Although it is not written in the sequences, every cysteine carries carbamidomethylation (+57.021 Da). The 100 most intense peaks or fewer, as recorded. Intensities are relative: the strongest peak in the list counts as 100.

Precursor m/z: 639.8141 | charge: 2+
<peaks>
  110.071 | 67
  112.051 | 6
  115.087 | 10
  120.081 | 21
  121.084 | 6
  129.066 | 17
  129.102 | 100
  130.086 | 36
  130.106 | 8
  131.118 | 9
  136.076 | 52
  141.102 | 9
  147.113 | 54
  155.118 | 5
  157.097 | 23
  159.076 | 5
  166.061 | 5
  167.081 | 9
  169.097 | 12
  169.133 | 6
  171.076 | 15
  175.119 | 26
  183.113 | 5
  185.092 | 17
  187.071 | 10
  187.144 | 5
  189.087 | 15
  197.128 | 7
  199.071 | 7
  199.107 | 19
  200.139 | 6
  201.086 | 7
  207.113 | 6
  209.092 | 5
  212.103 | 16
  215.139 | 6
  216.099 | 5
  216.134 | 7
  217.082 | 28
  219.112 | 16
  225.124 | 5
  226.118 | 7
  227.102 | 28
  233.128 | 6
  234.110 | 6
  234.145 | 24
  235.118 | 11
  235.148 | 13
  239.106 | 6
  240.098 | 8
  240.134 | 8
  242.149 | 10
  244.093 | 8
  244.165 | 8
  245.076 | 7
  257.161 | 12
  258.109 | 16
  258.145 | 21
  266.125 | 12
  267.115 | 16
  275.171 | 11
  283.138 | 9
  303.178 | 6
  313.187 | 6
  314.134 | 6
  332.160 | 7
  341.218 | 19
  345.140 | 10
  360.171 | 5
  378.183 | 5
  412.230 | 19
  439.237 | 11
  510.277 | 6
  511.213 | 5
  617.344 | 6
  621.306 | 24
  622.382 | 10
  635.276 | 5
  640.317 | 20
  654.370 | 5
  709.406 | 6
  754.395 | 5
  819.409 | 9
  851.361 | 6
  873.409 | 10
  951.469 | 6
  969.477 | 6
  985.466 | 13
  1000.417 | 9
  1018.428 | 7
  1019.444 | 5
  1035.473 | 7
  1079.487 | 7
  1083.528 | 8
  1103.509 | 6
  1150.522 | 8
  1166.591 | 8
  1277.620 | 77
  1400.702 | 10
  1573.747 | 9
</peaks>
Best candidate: KAEMALNDMQK
Match probability: 90%
Not ruled out: none
Modified residues: none
Formula: C52H91N15O18S2
Monoisotopic mass: 1277.6108 Da
Precursor error: +2.2 ppm
Explained intensity: 22%
Bond coverage: 7 of 10
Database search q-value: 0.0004
Peak labels: 129.102 -> y1-H2O, 130.086 -> y1-NH3, 130.106 -> y1-H2O M+1, 147.113 -> y1, 183.113 -> b2-NH3, 200.139 -> b2, 257.161 -> y2-H2O, 258.145 -> y2-NH3, 275.171 -> y2, 635.276 -> y5, 819.409 -> y7, 873.409 -> b8, 1079.487 -> y9, 1150.522 -> y10

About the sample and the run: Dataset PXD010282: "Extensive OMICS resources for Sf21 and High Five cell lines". Species listed for the study: Spodoptera frugiperda and Trichoplusia ni. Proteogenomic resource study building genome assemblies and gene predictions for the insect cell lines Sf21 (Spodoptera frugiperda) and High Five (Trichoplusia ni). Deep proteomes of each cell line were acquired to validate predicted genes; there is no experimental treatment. Sample details: strain: Sf21; material: cells; extract: tryptic peptides, high pH reversed-phase prefractionated; method: MaxQuant Andromeda peak list, HCD FTMS. Digested with trypsin. The peak lists were processed by MaxQuant, which moves fragments of known charge to their 1+ m/z.